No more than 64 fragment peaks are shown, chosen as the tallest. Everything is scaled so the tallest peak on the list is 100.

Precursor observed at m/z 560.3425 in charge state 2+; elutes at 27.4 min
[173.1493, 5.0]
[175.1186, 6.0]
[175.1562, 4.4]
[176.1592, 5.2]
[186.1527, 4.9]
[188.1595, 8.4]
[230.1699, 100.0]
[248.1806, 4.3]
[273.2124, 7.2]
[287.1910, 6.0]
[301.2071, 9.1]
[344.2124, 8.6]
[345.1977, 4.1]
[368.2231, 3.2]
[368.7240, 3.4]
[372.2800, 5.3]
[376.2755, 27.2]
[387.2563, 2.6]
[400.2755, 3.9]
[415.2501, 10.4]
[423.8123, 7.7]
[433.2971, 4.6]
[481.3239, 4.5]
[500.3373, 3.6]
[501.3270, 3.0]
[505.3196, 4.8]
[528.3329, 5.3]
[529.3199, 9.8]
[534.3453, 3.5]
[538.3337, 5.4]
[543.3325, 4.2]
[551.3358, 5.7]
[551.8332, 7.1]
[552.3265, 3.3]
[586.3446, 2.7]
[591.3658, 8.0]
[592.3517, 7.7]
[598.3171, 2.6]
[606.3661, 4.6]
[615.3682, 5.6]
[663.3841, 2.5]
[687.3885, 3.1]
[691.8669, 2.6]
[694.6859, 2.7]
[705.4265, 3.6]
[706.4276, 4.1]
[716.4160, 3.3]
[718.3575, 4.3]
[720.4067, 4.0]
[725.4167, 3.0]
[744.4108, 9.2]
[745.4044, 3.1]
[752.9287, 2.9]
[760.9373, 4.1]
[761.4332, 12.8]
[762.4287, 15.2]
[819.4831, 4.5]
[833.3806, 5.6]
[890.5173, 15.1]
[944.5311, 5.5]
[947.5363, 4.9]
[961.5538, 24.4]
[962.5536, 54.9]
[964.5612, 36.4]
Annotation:
230.1699  tag ion
376.2755  y(1)
529.3199  b(3)
744.4108  b(6)
591.3658  y(4)
551.8332  parent-17^2+
287.1910  b(1)
551.3358  parent-18^2+
372.2800  a(2)
433.2971  y(2)
720.4067  y(5)
400.2755  b(2)
534.3453  y(3)
716.4160  a(6)
687.3885  b(5)
501.3270  a(3)
586.3446  b(4)
Call: [TMT6plex]-GLEGTGK[TMT6plex]
Estimated confidence: 98%
Mods: a TMT 6/10/11-plex tag on the N-terminus and a TMT 6/10/11-plex tag on K7
Calculated monoisotopic mass: 1118.6701 Da
Explained intensity: 37%
Bond coverage: 6 of 6
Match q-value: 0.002
Species: Mus musculus
Order not fixed by the main ion series: none

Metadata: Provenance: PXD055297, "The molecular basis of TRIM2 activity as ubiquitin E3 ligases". Species in the dataset: Homo sapiens and Mus musculus. The digest was prepared with trypsin. Which fragmentation method? HCD.